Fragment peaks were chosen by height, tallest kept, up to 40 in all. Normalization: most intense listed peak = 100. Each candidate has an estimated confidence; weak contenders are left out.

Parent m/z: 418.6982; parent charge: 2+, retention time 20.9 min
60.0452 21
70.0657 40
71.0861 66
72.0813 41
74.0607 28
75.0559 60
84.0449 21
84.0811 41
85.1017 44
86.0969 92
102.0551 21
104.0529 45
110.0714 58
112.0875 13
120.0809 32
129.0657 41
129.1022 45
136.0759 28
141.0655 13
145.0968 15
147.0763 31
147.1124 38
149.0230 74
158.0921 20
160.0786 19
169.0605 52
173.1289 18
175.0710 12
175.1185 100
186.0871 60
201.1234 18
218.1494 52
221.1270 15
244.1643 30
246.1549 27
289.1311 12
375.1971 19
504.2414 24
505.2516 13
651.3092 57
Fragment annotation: 84.04 (immonium E-H2O); 102.06 (immonium E); 112.09 (immonium R-NH3); 120.08 (immonium F); 158.09 (a2); 169.06 (b2-NH3); 175.12 (y1); 186.09 (b2); 246.15 (y2); 375.20 (y3); 504.24 (y4); 651.31 (y5)
Best match: GQFEEAR
ID confidence: very strong
Theoretical neutral mass: 835.3824 Da
Share of listed intensity explained: 31%
Bond coverage: 5 of 6
Source protein: Probable inactive tRNA-specific adenosine deaminase-like protein 3 (ADAT3, Q96EY9)
Location: 137-143
Protein's organism: Homo sapiens
Observed mass: 835.382 Da
Stretches of unproven order: G1-Q2

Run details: Sample: Homo sapiens. Sample conditions: strain: HEK293; material: cell lysate; extract: GFP-Trap affinity pull-down. enzyme=trypsin. How were the spectra acquired? On Q Exactive HF-X, using HCD.